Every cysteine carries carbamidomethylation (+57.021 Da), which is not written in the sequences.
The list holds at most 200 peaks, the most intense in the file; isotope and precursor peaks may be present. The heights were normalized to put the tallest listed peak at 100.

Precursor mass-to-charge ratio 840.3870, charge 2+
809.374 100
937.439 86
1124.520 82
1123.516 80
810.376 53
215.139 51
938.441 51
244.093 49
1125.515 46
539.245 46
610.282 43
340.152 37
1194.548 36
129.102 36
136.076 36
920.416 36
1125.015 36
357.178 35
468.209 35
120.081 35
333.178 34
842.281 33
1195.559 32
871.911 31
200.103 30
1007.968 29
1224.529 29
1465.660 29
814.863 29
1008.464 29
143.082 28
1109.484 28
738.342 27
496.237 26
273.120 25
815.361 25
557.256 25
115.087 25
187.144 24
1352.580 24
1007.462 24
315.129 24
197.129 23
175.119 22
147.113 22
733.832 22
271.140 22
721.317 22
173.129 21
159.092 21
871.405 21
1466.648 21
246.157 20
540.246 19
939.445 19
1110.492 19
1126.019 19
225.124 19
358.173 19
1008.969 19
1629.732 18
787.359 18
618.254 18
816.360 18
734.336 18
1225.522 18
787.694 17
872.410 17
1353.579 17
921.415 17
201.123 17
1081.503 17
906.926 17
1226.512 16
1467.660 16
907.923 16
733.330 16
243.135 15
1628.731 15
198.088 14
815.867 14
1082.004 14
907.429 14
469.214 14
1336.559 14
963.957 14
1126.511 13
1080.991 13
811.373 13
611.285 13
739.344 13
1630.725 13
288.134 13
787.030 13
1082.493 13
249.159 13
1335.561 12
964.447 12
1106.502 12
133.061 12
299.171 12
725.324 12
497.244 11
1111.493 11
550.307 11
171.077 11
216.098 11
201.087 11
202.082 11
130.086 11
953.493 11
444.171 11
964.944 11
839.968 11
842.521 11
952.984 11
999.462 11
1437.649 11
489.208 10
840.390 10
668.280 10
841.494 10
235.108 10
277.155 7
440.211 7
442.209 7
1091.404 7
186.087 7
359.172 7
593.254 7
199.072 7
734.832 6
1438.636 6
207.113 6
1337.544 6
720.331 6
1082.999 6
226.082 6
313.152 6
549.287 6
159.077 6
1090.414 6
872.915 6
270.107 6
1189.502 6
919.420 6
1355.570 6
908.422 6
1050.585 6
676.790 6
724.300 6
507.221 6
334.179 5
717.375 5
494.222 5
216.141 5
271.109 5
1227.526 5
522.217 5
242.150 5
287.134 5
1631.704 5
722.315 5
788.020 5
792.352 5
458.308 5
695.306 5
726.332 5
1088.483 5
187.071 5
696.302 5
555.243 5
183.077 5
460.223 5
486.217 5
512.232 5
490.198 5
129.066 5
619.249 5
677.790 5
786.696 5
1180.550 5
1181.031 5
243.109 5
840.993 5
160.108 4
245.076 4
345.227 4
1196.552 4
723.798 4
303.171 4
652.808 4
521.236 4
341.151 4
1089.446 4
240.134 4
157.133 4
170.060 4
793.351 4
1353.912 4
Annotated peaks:
- y7, 809.374
- y8, 937.439
- y9 isotope, 1124.520
- y9, 1123.516
- y7 isotope, 810.376
- a2, 215.139
- y8 isotope, 938.441
- int(DQ), 244.093
- y9 2nd isotope, 1125.515
- b5-H2O, 539.245
- y5, 610.282
- b3-H2O, 340.152
- y10, 1194.548
- y1-H2O, 129.102
- immonium Y, 136.076
- y8-NH3, 920.416
- int(LDQ), 357.178
- b4-H2O, 468.209
- y3, 333.178
- y10 isotope, 1195.559
- int(QA), 200.103
- y6, 738.342
- y4, 496.237
- b5, 557.256
- int(DQA), 315.129
- y1, 147.113
- y6-NH3, 721.317
- immonium W, 159.092
- b7, 871.405
- b5-H2O isotope, 540.246
- y8 2nd isotope, 939.445
- b2-H2O, 225.124
- b7 isotope, 872.410
- y8-NH3 isotope, 921.415
- b2, 243.135
- b4-H2O isotope, 469.214
- y9 3rd isotope, 1126.511
- y7 2nd isotope, 811.373
- y5 isotope, 611.285
- y6 isotope, 739.344
- y9-NH3, 1106.502
- b6-H2O, 725.324
- y4 isotope, 497.244
- int(DQ-CO), 216.098
- y1-NH3, 130.086
- y12, 1437.649
- precursor++, 840.390
- y5-NH3, 593.254
- y6-H2O, 720.331
- int(GE-CO), 159.077
- y8-H2O, 919.420
- y3 isotope, 334.179
- a2 isotope, 216.141
- y6-NH3 isotope, 722.315
- y7-NH3, 792.352
- b6-H2O isotope, 726.332
- int(GE), 187.071
- y8-H2O++, 460.223
- b4, 486.217
- int(QN), 243.109
- y10 2nd isotope, 1196.552
- y11-H2O++, 652.808
- y7-NH3 isotope, 793.351
Best match: ELDQAWQAQNYGEK
Est. probability: 0.99
PTMs: none
Share of listed intensity explained: 48%
Organism: Homo sapiens

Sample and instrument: The sample under study is from Homo sapiens. Ion dissociation was performed by HCD.